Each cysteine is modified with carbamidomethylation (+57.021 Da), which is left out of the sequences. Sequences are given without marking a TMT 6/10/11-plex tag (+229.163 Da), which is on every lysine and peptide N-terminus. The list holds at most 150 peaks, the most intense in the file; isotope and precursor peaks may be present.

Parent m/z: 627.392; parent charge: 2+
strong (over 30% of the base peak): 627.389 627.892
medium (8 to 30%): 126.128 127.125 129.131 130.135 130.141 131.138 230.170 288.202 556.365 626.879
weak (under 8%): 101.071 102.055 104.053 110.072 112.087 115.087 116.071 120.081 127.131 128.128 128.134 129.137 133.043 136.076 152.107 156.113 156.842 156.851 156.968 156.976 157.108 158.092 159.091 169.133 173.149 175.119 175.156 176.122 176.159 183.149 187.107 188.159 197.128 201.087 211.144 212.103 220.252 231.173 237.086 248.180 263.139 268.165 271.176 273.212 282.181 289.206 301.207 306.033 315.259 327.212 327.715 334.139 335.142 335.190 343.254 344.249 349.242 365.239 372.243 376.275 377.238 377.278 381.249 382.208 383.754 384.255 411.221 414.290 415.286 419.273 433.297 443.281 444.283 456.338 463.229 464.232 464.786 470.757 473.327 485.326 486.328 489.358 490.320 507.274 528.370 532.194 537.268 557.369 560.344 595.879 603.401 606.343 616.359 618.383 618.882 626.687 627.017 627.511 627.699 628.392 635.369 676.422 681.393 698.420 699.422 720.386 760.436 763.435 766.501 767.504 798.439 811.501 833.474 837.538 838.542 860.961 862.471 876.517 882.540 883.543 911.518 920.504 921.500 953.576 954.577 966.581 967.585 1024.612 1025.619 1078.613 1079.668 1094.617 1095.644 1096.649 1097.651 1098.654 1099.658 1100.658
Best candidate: AAALPLAELR [99%]
Modifications: only the fixed ones
Formula: C54[13C]4H101N14[15N]O15
Explained intensity: 75%
Bond coverage: 8 of 9
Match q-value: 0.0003
Order not shown by the fragments: P5-L6
Fragment assignments: 102.055 = imm E | 112.087 = imm R-NH3 | 126.128 = reporter | 127.125 = reporter | 127.131 = reporter | 128.128 = reporter | 128.134 = reporter | 129.131 = reporter | 129.137 = reporter | 130.135 = reporter | 130.141 = reporter | 131.138 = reporter | 157.108 = y1-H2O | 158.092 = y1-NH3 | 175.119 = y1 | 176.122 = y1 13C | 183.149 = internal-LP-CO | 201.087 = internal-AE | 211.144 = internal-LP | 230.170 = whole tag | 231.173 = whole tag 13C | 271.176 = y2-NH3 | 273.212 = a1 | 282.181 = internal-ALP | 288.202 = y2 | 289.206 = y2 13C | 301.207 = b1 | 344.249 = a2 | 372.243 = b2 | 411.221 = internal-PLAE | 415.286 = a3 | 443.281 = b3 | 444.283 = b3 13C | 528.370 = a4 | 556.365 = b4 | 557.369 = b4 13C | 618.383 = parent-H2O²⁺ | 618.882 = parent-H2O²⁺ 13C | 627.389 = parent²⁺ | 627.892 = parent²⁺ 13C | 628.392 = parent²⁺ 13C2 | 681.393 = y6-NH3 | 698.420 = y6 | 699.422 = y6 13C | 766.501 = b6 | 767.504 = b6 13C | 811.501 = y7 | 837.538 = b7 | 838.542 = b7 13C | 882.540 = y8 | 883.543 = y8 13C | 953.576 = y9 | 954.577 = y9 13C | 966.581 = b8 | 967.585 = b8 13C | 1079.668 = b9

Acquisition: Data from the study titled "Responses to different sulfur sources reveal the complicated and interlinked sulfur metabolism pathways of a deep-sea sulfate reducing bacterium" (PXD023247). This sample is of Oceanidesulfovibrio marinus origin. Recorded for this sample: run type: fraction series; strain: CS1; material: cells. The peptides come from proteins digested with trypsin. Tandem mass spectra were obtained on Q Exactive Plus by means of HCD fragmentation.